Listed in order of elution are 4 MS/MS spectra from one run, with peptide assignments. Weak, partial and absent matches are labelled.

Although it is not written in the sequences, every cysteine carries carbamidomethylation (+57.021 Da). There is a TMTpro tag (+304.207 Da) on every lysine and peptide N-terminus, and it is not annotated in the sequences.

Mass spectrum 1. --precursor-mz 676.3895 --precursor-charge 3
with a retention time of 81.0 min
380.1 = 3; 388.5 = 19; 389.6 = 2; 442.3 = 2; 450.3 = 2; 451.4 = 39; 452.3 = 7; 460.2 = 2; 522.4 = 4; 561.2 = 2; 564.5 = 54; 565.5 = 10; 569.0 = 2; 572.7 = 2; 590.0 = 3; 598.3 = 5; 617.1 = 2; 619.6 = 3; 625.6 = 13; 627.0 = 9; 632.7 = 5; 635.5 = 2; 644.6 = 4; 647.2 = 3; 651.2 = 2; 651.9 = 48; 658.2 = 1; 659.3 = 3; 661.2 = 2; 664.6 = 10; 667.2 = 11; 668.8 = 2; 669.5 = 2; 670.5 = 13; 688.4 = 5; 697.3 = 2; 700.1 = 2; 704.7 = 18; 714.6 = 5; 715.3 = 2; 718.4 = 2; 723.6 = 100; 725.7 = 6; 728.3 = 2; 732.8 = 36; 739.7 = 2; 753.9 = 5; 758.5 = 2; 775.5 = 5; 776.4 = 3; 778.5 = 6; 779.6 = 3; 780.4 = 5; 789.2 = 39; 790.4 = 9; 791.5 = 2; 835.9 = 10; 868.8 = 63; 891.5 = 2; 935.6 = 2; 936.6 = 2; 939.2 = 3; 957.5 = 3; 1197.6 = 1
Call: GDVTITN[Deamidated]DGATILK - 60%; alternatively other - 40%
Fragment assignments:
380.1 = 3 [unknown]; 388.5 = 19 [unknown]; 389.6 = 2 [unknown]; 442.3 = 2 [unknown]; 450.3 = 2 [unknown]; 451.4 = 39 [y1]; 452.3 = 7 [y1 iso1]; 460.2 = 2 [unknown]; 522.4 = 4 [unknown]; 561.2 = 2 [unknown]; 564.5 = 54 [y2]; 565.5 = 10 [y2 iso1]; 569.0 = 2 [y8^2]; 572.7 = 2 [unknown]; 590.0 = 3 [b9^2]; 598.3 = 5 [unknown]; 617.1 = 2 [unknown]; 619.6 = 3 [y9^2]; 625.6 = 13 [b10^2]; 627.0 = 9 [unknown]; 632.7 = 5 [unknown]; 635.5 = 2 [unknown]; 644.6 = 4 [unknown]; 647.2 = 3 [unknown]; 651.2 = 2 [unknown]; 651.9 = 48 [unknown]; 658.2 = 1 [unknown]; 659.3 = 3 [unknown]; 661.2 = 2 [unknown]; 664.6 = 10 [unknown]; 667.2 = 11 [unknown]; 668.8 = 2 [unknown]; 669.5 = 2 [unknown]; 670.5 = 13 [p-H2O^3]; 688.4 = 5 [unknown]; 697.3 = 2 [unknown]; 700.1 = 2 [unknown]; 704.7 = 18 [unknown]; 714.6 = 5 [unknown]; 715.3 = 2 [unknown]; 718.4 = 2 [unknown]; 723.6 = 100 [b12-H2O^2]; 725.7 = 6 [unknown]; 728.3 = 2 [unknown]; 732.8 = 36 [b12^2]; 739.7 = 2 [unknown]; 753.9 = 5 [unknown]; 758.5 = 2 [unknown]; 775.5 = 5 [unknown]; 776.4 = 3 [unknown]; 778.5 = 6 [y4]; 779.6 = 3 [y4 iso1]; 780.4 = 5 [unknown]; 789.2 = 39 [b13^2]; 790.4 = 9 [unknown]; 791.5 = 2 [unknown]; 835.9 = 10 [unknown]; 868.8 = 63 [unknown]; 891.5 = 2 [unknown]; 935.6 = 2 [unknown]; 936.6 = 2 [unknown]; 939.2 = 3 [unknown]; 957.5 = 3 [unknown]; 1197.6 = 1 [unknown]

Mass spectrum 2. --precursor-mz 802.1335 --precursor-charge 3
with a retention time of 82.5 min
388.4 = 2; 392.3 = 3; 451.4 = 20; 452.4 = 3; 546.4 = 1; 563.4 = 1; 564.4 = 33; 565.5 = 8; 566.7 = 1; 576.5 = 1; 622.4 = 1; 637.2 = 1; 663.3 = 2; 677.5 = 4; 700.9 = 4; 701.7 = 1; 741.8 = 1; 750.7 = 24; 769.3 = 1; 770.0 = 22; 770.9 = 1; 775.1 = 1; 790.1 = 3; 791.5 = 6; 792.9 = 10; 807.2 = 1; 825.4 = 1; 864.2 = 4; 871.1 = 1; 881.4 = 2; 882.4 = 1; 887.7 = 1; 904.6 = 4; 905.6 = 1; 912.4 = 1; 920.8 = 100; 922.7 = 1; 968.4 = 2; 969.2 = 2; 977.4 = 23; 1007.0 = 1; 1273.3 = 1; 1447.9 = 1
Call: SPSSPQQQQQVLNILK as its M+1 isotope - 98%
Calculated mass: 2402.3779 Da
Backbone bonds with an ion: 8 of 15
Residues whose order the peaks leave open: P2-S4, P5-Q10
Fragment assignments:
388.4 = 2 [unknown]; 392.3 = 3 [b1]; 451.4 = 20 [y1]; 452.4 = 3 [y1 iso1]; 546.4 = 1 [unknown]; 563.4 = 1 [unknown]; 564.4 = 33 [y2]; 565.5 = 8 [y2 iso1]; 566.7 = 1 [unknown]; 576.5 = 1 [unknown]; 622.4 = 1 [unknown]; 637.2 = 1 [unknown]; 663.3 = 2 [b4]; 677.5 = 4 [y3]; 700.9 = 4 [b10^2]; 701.7 = 1 [unknown]; 741.8 = 1 [unknown]; 750.7 = 24 [b11^2]; 769.3 = 1 [unknown]; 770.0 = 22 [unknown]; 770.9 = 1 [unknown]; 775.1 = 1 [unknown]; 790.1 = 3 [unknown]; 791.5 = 6 [y4]; 792.9 = 10 [unknown]; 807.2 = 1 [unknown]; 825.4 = 1 [unknown]; 864.2 = 4 [b13^2]; 871.1 = 1 [unknown]; 881.4 = 2 [unknown]; 882.4 = 1 [unknown]; 887.7 = 1 [unknown]; 904.6 = 4 [y5]; 905.6 = 1 [y5 iso1]; 912.4 = 1 [unknown]; 920.8 = 100 [b14^2]; 922.7 = 1 [unknown]; 968.4 = 2 [unknown]; 969.2 = 2 [unknown]; 977.4 = 23 [b15^2]; 1007.0 = 1 [unknown]; 1273.3 = 1 [unknown]; 1447.9 = 1 [unknown]

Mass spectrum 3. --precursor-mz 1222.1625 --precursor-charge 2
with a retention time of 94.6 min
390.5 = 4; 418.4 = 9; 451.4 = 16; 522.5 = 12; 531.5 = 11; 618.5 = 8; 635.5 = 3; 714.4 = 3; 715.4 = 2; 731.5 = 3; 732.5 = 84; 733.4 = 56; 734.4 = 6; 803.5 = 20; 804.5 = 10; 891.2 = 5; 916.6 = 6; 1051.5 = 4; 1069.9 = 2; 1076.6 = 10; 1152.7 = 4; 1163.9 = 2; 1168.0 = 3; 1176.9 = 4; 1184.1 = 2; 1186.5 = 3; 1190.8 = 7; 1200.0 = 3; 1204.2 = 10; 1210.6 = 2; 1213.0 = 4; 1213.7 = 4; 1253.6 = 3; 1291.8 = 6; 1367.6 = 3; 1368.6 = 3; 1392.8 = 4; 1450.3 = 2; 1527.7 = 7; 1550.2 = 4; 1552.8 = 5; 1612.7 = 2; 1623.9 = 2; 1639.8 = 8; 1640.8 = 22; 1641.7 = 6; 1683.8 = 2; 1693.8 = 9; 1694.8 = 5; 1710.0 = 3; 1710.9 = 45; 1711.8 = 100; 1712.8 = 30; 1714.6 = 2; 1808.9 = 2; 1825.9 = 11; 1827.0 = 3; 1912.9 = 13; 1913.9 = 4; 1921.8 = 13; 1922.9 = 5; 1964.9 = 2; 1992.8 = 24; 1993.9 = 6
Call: IISN[Deamidated]ASCTTNCLAPLAK - 99%
Calculated mass: 2442.3108 Da
Mass error: -0.1 ppm
Backbone bonds with an ion: 16 of 16
Residues whose order the peaks leave open: none
Fragment assignments:
390.5 = 4 [a1]; 418.4 = 9 [b1]; 451.4 = 16 [y1]; 522.5 = 12 [y2]; 531.5 = 11 [b2]; 618.5 = 8 [unknown]; 635.5 = 3 [y3]; 714.4 = 3 [y4-H2O]; 715.4 = 2 [unknown]; 731.5 = 3 [unknown]; 732.5 = 84 [y4]; 733.4 = 56 [unknown]; 734.4 = 6 [unknown]; 803.5 = 20 [y5]; 804.5 = 10 [unknown]; 891.2 = 5 [unknown]; 916.6 = 6 [y6]; 1051.5 = 4 [b7]; 1069.9 = 2 [unknown]; 1076.6 = 10 [y7]; 1152.7 = 4 [b8]; 1163.9 = 2 [unknown]; 1168.0 = 3 [unknown]; 1176.9 = 4 [unknown]; 1184.1 = 2 [unknown]; 1186.5 = 3 [unknown]; 1190.8 = 7 [y8]; 1200.0 = 3 [unknown]; 1204.2 = 10 [unknown]; 1210.6 = 2 [unknown]; 1213.0 = 4 [unknown]; 1213.7 = 4 [unknown]; 1253.6 = 3 [b9]; 1291.8 = 6 [y9]; 1367.6 = 3 [b10]; 1368.6 = 3 [b10 iso1]; 1392.8 = 4 [y10]; 1450.3 = 2 [unknown]; 1527.7 = 7 [b11]; 1550.2 = 4 [unknown]; 1552.8 = 5 [y11]; 1612.7 = 2 [a12]; 1623.9 = 2 [b12-NH3]; 1639.8 = 8 [y12]; 1640.8 = 22 [b12]; 1641.7 = 6 [b12 iso1]; 1683.8 = 2 [unknown]; 1693.8 = 9 [b13-H2O or y13-NH3]; 1694.8 = 5 [unknown]; 1710.0 = 3 [unknown]; 1710.9 = 45 [y13]; 1711.8 = 100 [b13]; 1712.8 = 30 [b13 iso1]; 1714.6 = 2 [unknown]; 1808.9 = 2 [unknown]; 1825.9 = 11 [y14]; 1827.0 = 3 [y14 iso1]; 1912.9 = 13 [y15]; 1913.9 = 4 [y15 iso1]; 1921.8 = 13 [b15]; 1922.9 = 5 [b15 iso1]; 1964.9 = 2 [unknown]; 1992.8 = 24 [b16]; 1993.9 = 6 [b16 iso1]

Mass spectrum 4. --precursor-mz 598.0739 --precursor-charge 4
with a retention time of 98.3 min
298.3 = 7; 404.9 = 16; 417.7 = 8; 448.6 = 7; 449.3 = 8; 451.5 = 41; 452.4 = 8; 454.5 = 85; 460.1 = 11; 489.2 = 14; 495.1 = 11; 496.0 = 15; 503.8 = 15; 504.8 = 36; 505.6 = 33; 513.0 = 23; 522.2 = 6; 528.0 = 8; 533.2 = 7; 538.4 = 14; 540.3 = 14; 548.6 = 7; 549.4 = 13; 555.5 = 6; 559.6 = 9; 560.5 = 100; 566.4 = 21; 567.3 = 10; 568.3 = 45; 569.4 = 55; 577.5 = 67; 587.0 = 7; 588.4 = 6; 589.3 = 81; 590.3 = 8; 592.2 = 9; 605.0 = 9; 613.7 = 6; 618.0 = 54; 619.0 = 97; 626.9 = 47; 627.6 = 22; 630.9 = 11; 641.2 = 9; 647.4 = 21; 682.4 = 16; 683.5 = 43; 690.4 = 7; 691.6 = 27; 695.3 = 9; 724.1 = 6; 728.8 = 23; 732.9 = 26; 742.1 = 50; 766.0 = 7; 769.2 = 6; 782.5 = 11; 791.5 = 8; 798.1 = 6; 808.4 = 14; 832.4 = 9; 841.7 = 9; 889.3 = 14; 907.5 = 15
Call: GADFLVTEVEN[Deamidated]GGSLGSK - 95%
Calculated mass: 2388.2670 Da
Mass error: -0.2 ppm
Backbone bonds with an ion: 12 of 17
Residues whose order the peaks leave open: G1-F4, N11-G13
Fragment assignments:
298.3 = 7 [y3^2]; 404.9 = 16 [unknown]; 417.7 = 8 [unknown]; 448.6 = 7 [unknown]; 449.3 = 8 [unknown]; 451.5 = 41 [y1]; 452.4 = 8 [y1 iso1]; 454.5 = 85 [unknown]; 460.1 = 11 [unknown]; 489.2 = 14 [unknown]; 495.1 = 11 [unknown]; 496.0 = 15 [unknown]; 503.8 = 15 [unknown]; 504.8 = 36 [unknown]; 505.6 = 33 [unknown]; 513.0 = 23 [y8^2]; 522.2 = 6 [unknown]; 528.0 = 8 [unknown]; 533.2 = 7 [unknown]; 538.4 = 14 [y2]; 540.3 = 14 [unknown]; 548.6 = 7 [unknown]; 549.4 = 13 [unknown]; 555.5 = 6 [unknown]; 559.6 = 9 [unknown]; 560.5 = 100 [unknown]; 566.4 = 21 [unknown]; 567.3 = 10 [unknown]; 568.3 = 45 [unknown]; 569.4 = 55 [unknown]; 577.5 = 67 [y9^2]; 587.0 = 7 [unknown]; 588.4 = 6 [unknown]; 589.3 = 81 [unknown]; 590.3 = 8 [unknown]; 592.2 = 9 [unknown]; 605.0 = 9 [unknown]; 613.7 = 6 [unknown]; 618.0 = 54 [unknown]; 619.0 = 97 [b9^2]; 626.9 = 47 [y10^2]; 627.6 = 22 [unknown]; 630.9 = 11 [unknown]; 641.2 = 9 [unknown]; 647.4 = 21 [unknown]; 682.4 = 16 [unknown]; 683.5 = 43 [b10^2]; 690.4 = 7 [y4-H2O]; 691.6 = 27 [y11^2]; 695.3 = 9 [b4]; 724.1 = 6 [unknown]; 728.8 = 23 [unknown]; 732.9 = 26 [unknown]; 742.1 = 50 [y12^2]; 766.0 = 7 [unknown]; 769.2 = 6 [unknown]; 782.5 = 11 [unknown]; 791.5 = 8 [unknown]; 798.1 = 6 [b13^2]; 808.4 = 14 [b5]; 832.4 = 9 [b14-H2O^2]; 841.7 = 9 [b14^2]; 889.3 = 14 [unknown]; 907.5 = 15 [b6]

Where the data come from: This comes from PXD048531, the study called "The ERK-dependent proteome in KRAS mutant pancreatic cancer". Material from Homo sapiens was analysed. The sample: material: cultured cells; health: pancreatic ductal adenocarcinoma (KRAS mutant); extract: total peptides (global proteome); multiplexed conditions: SCH772984 1 uM vs vehicle (DMSO), 1 h and 24 h; fraction: 16. Enzyme: trypsin. The measurements used Orbitrap Fusion Lumos as the mass spectrometer and CID for fragmentation. The fragment scans are low resolution (about ±0.5 m/z).